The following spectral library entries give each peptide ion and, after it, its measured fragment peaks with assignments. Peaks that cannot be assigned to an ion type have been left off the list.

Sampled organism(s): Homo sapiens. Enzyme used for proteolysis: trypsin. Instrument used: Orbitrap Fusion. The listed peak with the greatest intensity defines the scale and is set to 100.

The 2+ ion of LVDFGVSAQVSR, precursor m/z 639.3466
[120.081, 20] (imm. F)
[175.119, 21] (y1)
[185.165, 79] (a2)
[262.150, 21] (y2)
[328.188, 37] (b3)
[647.351, 66] (y6)
[803.442, 74] (y8)
[950.514, 43] (y9)
[1065.540, 100] (y10)
ID confidence: 99%